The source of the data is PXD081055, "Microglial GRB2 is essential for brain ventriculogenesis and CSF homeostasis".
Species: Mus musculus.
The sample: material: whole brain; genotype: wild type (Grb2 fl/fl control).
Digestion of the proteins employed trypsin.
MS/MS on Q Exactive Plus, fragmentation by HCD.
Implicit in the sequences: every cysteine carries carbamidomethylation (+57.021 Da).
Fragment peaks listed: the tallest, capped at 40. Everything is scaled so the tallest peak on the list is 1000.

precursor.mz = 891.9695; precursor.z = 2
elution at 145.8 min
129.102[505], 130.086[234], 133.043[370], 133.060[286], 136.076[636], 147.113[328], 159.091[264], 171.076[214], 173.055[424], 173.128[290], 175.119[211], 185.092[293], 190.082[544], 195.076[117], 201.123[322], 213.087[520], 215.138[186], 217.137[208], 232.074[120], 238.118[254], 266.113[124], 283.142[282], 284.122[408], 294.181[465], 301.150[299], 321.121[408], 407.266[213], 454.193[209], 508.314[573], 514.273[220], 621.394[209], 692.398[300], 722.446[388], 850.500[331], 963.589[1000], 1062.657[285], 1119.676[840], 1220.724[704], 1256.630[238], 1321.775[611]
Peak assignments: 963.589 y8, 1119.676 y10, 1220.724 y11, 1321.775 y12, 508.314 y4, 213.087 b2-H2O, 129.102 y1-H2O, 294.181 y2, 284.122 b3-H2O, 722.446 y6, 133.043 immonium C(cam), 850.500 y7, 147.113 y1, 1062.657 y9, 130.086 y1-NH3, 407.266 y3, 621.394 y5, 215.138 int(TL), 232.074 int(AC)
Ranking:
1. ETACTTGVLQTLTLFK, 99%
Modifications: only the fixed ones
Chemical formula: C78H131N19O26S
Bonds covered: 12 of 15
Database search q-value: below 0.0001
Observed mass: 1781.924 Da